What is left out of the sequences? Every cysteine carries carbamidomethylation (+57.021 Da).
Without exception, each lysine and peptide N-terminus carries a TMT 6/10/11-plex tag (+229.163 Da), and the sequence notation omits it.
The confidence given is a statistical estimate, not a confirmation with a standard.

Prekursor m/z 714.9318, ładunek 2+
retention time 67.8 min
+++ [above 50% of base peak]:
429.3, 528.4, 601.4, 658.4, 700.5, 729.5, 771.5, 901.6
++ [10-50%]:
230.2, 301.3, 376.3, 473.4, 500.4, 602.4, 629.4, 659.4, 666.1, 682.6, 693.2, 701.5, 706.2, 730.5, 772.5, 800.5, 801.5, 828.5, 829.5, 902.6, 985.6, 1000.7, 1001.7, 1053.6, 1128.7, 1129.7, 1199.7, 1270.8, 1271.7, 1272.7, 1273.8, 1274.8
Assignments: 376.3 = y_1; 601.4 = y_3; 658.4 = y_4; 729.5 = y_5; 800.5 = y_6; 901.6 = y_7; 1000.7 = y_8; 1128.7 = y_9; 301.3 = b_1; 429.3 = b_2; 528.4 = b_3; 629.4 = b_4; 700.5 = b_5; 771.5 = b_6; 828.5 = b_7; 1053.6 = b_9; 682.6 = b_5-H2O; 500.4 = a_3; 706.2 = prec-H2O++; 602.4 = y_3 isotope; 659.4 = y_4 isotope; 701.5 = b_5 isotope; 730.5 = y_5 isotope; 772.5 = b_6 isotope; 801.5 = y_6 isotope; 829.5 = b_7 isotope; 902.6 = y_7 isotope; 1001.7 = y_8 isotope; 1129.7 = y_9 isotope
Peptide call: AQVTAAGPQK (prob. 99%)
Modifications: only the fixed ones | Error: -0.8 ppm | Intensity explained: 80% | Cleavages seen: 8 of 9 | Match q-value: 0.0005 | Source protein: YEATS domain-containing protein 2 (YEATS2, Q9ULM3) | Organism: Homo sapiens | Precursor neutral mass: 1427.849 Da

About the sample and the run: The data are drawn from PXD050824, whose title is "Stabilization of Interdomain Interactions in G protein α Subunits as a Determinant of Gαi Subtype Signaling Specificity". Sample: Homo sapiens. The enzyme used for digestion was trypsin. The instrument was Orbitrap Fusion, and the fragmentation method was CID. MS2 resolution: low (0.5 m/z tolerance).